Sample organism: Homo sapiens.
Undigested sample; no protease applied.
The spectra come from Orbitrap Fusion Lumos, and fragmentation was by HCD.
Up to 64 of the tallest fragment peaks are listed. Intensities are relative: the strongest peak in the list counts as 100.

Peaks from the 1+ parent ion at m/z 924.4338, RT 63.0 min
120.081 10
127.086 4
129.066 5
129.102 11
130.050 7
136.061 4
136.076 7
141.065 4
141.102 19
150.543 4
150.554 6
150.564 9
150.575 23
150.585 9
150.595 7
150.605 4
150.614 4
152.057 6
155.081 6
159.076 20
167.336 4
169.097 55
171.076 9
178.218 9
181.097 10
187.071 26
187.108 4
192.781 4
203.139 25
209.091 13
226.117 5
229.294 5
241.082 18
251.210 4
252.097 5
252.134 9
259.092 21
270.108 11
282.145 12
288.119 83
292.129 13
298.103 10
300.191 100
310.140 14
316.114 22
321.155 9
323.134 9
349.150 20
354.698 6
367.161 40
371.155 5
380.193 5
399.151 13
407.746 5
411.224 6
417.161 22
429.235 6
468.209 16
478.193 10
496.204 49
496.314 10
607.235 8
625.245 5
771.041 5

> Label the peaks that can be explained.
203.139 = y(2) +AL, 300.191 = y(3) +P, 429.235 = y(4) +E, 209.091 = b(2) +[Gln->pyro-Glu]-QP, 310.140 = b(3) +T, 367.161 = b(4) +G, 496.204 = b(5) +E, 625.245 = b(6) +E, 411.224 = y(4)-H2O, 349.150 = b(4)-H2O, 478.193 = b(5)-H2O, 607.235 = b(6)-H2O, 181.097 = a(2), 282.145 = a(3), 468.209 = a(5), 270.108 = TGE-H2O internal, 288.119 = TGE internal, 298.103 = GEE-H2O internal, 316.114 = GEE internal, 417.161 = TGEE internal

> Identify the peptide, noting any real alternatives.
1) [Gln->pyro-Glu]-QPTGEEPAL (0.99)